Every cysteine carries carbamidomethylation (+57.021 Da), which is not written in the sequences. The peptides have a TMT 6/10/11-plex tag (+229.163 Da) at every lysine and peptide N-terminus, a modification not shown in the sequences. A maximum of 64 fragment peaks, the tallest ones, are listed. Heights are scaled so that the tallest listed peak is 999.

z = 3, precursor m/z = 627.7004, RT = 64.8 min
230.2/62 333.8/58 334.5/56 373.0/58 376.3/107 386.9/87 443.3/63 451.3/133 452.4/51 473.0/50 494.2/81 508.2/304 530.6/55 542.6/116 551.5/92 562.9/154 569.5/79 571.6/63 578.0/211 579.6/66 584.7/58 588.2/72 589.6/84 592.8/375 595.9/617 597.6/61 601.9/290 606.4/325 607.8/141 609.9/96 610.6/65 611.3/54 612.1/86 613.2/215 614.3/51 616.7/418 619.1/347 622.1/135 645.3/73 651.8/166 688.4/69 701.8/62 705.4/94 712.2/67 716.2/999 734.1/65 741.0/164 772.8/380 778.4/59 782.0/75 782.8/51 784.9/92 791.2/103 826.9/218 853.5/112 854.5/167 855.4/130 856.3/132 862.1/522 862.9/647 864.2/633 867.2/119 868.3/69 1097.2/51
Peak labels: [(386.9, "b3^2+"), (443.3, "b4^2+"), (451.3, "y3"), (452.4, "y3 iso1"), (508.2, "b5^2+"), (542.6, "b6-H2O^2+"), (551.5, "b6^2+"), (592.8, "b7-H2O^2+"), (601.9, "b7^2+"), (622.1, "parent-H2O^3+"), (651.8, "b8^2+"), (716.2, "b9^2+"), (734.1, "y10^2+"), (772.8, "b10^2+"), (791.2, "y11^2+"), (854.5, "b11^2+")]
Top hit: ANKLESTVEIYR 0.99
Mods: only the fixed ones
Matched intensity: 33%
Bond coverage: 11 of 11
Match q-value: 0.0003
Organism: Homo sapiens
Observed mass: 1880.079 Da
Residues whose order the peaks leave open: none

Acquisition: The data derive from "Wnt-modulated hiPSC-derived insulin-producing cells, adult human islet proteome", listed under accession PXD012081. In terms of species, the sample is from Homo sapiens. Sample conditions: run type: fraction series; material: hiPSC-derived pancreatic endocrine cells and adult pancreatic islets (mixed in TMT pool); extract: basic pH reversed-phase peptide fraction. Enzyme used for proteolysis: trypsin. The fragmentation method was CID, and the measurements were made on Orbitrap Fusion. Fragment m/z values are accurate only to about 0.5.